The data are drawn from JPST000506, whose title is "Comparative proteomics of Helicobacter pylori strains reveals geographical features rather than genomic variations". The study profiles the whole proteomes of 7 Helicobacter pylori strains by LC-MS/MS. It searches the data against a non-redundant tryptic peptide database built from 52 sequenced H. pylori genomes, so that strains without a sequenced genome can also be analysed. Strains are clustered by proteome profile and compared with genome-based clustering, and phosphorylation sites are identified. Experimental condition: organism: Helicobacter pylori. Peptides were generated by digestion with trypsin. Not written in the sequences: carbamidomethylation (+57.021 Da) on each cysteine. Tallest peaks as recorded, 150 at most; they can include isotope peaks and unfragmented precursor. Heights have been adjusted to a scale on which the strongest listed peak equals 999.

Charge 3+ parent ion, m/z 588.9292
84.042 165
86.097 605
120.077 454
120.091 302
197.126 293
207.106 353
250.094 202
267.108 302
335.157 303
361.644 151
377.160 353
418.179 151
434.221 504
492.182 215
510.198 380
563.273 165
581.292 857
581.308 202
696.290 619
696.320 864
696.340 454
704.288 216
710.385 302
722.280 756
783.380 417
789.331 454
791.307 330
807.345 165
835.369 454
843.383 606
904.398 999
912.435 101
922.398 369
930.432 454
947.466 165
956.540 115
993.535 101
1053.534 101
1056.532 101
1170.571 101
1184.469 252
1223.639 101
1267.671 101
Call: EHQDPDLSFDFVCR 99%
Chemical formula: C76H109N21O26S; Theoretical neutral mass: 1763.7573 Da; Precursor mass error: +4.8 ppm; Matched intensity: 42%; Cleavages seen: 8 of 13; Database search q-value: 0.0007; Protein match: Fumarate reductase iron-sulfur subunit (frdB, O06914); Residues: 48-61; Organism: Helicobacter pylori
Ions assigned:
434.221: y_3+ +VCR
581.292: y_4+ +F
696.320: y_5+ +D
843.383: y_6+ +F
267.108: b_2+ +EH
510.198: b_4+ +QD
722.280: b_6+ +PD
361.644: b_6++
835.369: b_7+ +L
922.398: b_8+ +S
377.160: b_3-H2O+
86.097: imm. L/I